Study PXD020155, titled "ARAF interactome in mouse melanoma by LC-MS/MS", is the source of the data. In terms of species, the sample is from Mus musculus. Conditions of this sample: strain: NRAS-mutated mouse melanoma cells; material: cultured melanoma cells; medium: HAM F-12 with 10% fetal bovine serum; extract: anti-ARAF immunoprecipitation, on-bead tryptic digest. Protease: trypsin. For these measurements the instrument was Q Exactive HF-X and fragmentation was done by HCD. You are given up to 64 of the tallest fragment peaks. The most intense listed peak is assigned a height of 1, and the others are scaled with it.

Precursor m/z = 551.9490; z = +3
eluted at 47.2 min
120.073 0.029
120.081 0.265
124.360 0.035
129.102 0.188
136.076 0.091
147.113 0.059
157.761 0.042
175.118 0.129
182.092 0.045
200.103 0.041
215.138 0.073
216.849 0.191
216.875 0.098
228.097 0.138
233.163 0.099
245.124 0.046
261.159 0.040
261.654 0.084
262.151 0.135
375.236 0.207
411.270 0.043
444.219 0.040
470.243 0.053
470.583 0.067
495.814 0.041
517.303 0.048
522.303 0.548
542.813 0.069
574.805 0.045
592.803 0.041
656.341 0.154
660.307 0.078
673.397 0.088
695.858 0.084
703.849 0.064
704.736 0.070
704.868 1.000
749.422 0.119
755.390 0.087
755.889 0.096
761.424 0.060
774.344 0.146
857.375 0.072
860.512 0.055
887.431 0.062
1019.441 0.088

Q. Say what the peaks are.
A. 175.118 is y1; 262.151 is y2; 375.236 is y3; 522.303 is y4; 261.654 is y4++; 749.422 is y7; 574.805 is y11++; 656.341 is y12++; 704.868 is y13++; 755.390 is y14++; 1019.441 is b11; 245.124 is y2-NH3; 695.858 is y13-H2O++; 228.097 is b3-H2O; 233.163 is int IF-CO; 261.159 is int IF; 660.307 is int PYRAGD; 120.081 is imm F; 136.076 is imm Y; 755.889 is y14++ 13C

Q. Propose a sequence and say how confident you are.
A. {"GSTPYRAGDGGIFISR": "99%"}